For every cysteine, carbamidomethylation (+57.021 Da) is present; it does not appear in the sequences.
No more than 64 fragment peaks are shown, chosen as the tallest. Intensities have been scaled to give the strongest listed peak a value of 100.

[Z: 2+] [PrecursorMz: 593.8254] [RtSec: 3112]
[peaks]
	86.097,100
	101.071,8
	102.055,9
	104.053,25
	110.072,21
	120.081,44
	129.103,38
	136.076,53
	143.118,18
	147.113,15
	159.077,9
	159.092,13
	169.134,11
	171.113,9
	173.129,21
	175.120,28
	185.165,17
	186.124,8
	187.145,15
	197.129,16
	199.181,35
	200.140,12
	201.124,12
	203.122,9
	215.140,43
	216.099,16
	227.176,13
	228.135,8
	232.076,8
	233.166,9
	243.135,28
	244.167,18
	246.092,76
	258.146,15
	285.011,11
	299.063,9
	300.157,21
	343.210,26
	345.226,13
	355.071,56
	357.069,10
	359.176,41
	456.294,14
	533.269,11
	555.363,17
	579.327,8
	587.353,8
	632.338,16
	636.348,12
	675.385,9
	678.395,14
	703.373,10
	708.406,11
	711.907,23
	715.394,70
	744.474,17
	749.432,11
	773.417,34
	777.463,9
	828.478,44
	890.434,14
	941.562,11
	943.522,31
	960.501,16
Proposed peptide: MNIICVIPAR (0.99)
Modifications: only the fixed ones
Calculated monoisotopic mass: 1185.6362 Da
Precursor error: +0.0 ppm
Backbone bonds with an ion: 7 of 9
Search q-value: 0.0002
Observed mass: 1185.636 Da
Order taken from the database: M1-N2, P8-A9
Matched peaks: 175.120: y1; 343.210: y3; 456.294: y4; 555.363: y5; 715.394: y6; 828.478: y7; 941.562: y8; 246.092: b2; 359.176: b3; 86.097: L/I immonium; 104.053: M immonium

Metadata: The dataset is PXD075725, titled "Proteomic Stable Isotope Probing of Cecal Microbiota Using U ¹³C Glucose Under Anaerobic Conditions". Recorded for this sample: organism: mouse cecal microbiota; treatment: 100% U-13C glucose labelling; medium: deoxygenated M9 medium with 0.3 g/L sodium thioglycolate; setting: anaerobic incubation. Proteins were cut into peptides with trypsin. Acquisition: HCD on Orbitrap Fusion Lumos.